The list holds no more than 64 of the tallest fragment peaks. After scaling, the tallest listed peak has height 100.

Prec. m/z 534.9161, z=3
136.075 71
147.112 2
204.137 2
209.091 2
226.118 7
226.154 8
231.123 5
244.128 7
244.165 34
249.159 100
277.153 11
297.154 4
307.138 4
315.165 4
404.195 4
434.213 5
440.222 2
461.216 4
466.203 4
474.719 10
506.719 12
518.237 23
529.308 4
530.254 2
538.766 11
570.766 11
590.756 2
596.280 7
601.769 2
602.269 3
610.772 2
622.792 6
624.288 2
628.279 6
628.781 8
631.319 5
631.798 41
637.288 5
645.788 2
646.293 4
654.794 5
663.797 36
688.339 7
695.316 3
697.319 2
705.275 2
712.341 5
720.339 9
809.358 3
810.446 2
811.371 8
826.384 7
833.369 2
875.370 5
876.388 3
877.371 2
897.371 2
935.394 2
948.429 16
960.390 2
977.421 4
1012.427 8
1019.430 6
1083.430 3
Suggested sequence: YIADKHN[-17.0265]M[+15.9949]LGGC[+57.0215]PK
Estimated probability: 0.75
Assignments: y1 = 147.112; y2 = 244.165; y3 = 404.195; y4 = 461.216; y5 = 518.237; y6 = 631.319; y8 = 875.370; y9 = 1012.427; y9²⁺ = 506.719; y10²⁺ = 570.766; y11²⁺ = 628.279; y12²⁺ = 663.797; y13²⁺ = 720.339; b2 = 277.153; y2-H2O = 226.154; y8-CH4SO = 811.371; y9-CH4SO = 948.429; y9-CH4SO²⁺ = 474.719; y10-CH4SO²⁺ = 538.766; y11-CH4SO²⁺ = 596.280; y12-CH4SO²⁺ = 631.798; y12-H2O²⁺ = 654.794; y13-CH4SO²⁺ = 688.339; a2 = 249.159; int DK = 244.128; int ADK = 315.165; imm(Y) = 136.075; y11²⁺+i = 628.781

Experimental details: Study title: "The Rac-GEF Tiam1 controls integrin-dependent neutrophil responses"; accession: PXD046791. This one is from Mus musculus. Conditions of this sample: material: neutrophils; treatment: fMLP; bait GST-Rac1-G15A; extract: GST-Rac1-G15A pull-down, high-pH reversed-phase fractions. The peptides come from proteins digested with trypsin. Fragmentation: HCD; instrument: Orbitrap Fusion Lumos.